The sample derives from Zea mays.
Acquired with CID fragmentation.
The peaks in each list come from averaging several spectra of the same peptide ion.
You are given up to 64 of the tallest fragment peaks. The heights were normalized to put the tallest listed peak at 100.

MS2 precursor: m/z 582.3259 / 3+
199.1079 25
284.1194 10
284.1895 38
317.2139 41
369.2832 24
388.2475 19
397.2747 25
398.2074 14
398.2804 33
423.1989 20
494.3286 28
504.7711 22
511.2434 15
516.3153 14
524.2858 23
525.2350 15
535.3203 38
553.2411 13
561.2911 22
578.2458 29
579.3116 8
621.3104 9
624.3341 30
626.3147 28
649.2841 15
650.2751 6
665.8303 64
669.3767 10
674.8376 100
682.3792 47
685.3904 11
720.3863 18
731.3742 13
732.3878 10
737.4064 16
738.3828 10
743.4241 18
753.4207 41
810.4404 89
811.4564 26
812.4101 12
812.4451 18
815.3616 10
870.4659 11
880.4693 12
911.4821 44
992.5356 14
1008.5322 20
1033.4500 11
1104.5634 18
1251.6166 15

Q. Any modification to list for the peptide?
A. Modifications to report: none.

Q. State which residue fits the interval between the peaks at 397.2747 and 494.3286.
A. Gap of 97.0539 observed, consistent with residue mass 97.0528 for proline (P).

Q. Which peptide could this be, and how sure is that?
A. VALLPEGGPTGAFFALGK
Match confidence: 0.99

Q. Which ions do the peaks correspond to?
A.
internal-PT	199.1079
internal-PEG	284.1194
b3+	284.1895
y3+	317.2139
a4+	369.2832
y4+	388.2475
b4+	397.2747
internal-GAFF	423.1989
b5+	494.3286
y10++	504.7711
y11-H2O++	524.2858
y5+	535.3203
y13++	626.3147
y14-H2O++	665.8303
y14++	674.8376
y6+	682.3792
y15++	731.3742
b8+	737.4064
y7+	753.4207
y8+	810.4404
y8+ iso1	811.4564
y9+	911.4821
b11+	992.5356
y10+	1008.5322
y12-H2O+	1104.5634
y13+	1251.6166

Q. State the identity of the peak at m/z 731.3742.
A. m/z 731.3742 is labelled y15++, which refers to the last 15 residues (LPEGGPTGAFFALGK), charge 2+.

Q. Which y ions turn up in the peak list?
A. y3, y4, y5, y6, y7, y8, y9, y10, y13, y14 and y15.

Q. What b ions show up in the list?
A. b3, b4, b5, b8 and b11.